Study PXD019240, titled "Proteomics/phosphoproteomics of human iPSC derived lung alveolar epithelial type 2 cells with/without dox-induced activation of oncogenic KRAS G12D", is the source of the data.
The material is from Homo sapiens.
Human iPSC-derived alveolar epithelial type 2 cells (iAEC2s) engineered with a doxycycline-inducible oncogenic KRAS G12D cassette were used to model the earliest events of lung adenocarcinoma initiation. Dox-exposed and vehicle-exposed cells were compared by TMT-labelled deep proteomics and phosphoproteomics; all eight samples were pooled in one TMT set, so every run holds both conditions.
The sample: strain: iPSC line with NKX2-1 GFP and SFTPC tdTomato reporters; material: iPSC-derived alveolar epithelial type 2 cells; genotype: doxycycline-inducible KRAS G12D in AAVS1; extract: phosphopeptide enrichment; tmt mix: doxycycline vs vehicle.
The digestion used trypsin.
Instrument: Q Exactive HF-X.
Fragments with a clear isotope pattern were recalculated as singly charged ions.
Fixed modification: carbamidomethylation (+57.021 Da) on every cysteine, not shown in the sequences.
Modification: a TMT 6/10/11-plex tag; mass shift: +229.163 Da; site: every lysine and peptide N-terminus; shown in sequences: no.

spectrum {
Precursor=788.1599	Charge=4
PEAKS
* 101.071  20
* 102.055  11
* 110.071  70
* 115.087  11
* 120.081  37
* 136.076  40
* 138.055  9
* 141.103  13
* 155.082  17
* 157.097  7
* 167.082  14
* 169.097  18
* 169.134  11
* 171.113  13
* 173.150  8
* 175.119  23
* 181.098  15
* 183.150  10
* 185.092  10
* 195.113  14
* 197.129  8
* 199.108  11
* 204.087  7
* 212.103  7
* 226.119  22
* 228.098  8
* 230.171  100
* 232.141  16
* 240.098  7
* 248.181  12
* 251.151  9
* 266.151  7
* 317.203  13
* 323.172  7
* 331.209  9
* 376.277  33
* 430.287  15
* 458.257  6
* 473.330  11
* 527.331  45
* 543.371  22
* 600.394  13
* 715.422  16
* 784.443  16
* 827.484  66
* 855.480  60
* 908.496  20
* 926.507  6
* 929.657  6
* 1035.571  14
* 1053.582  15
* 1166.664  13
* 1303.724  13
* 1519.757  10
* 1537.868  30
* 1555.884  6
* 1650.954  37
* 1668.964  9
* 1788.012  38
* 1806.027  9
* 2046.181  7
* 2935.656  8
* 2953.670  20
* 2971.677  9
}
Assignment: SLLGDS(ph)APTLHLNKGT(ph)PSQSPVVGR
Posterior probability: 50%
Other possibilities: SLLGDS(ph)APTLHLNKGTPSQS(ph)PVVGR (prob. 40%); SLLGDS(ph)APTLHLNKGTPS(ph)QSPVVGR (prob. 5%)
Species: Homo sapiens
Precursor neutral mass: 3148.610 Da
Peaks accounted for under the best match:
mz,ion
101.071,immonium Q
110.071,immonium H
141.103,internal-AP-CO
157.097,internal-VG
167.082,internal-PS-H2O
169.097,internal-AP
169.134,internal-PV-CO
171.113,internal-LG
175.119,y1
181.098,internal-PT-H2O
185.092,internal-PS
197.129,internal-PV
199.108,internal-PT
230.171,whole tag
232.141,y2
251.151,internal-LH
317.203,b1
331.209,y3
430.287,b2
527.331,y5
543.371,b3
600.394,b4
715.422,b5
784.443,b6-H3PO4
855.480,b7-H3PO4
908.496,y9-H2O
926.507,y9
1053.582,b9-H3PO4
1166.664,b10-H3PO4
1303.724,b11-H3PO4
1537.868,y13-H3PO4
1650.954,y14-H3PO4
1788.012,y15-H3PO4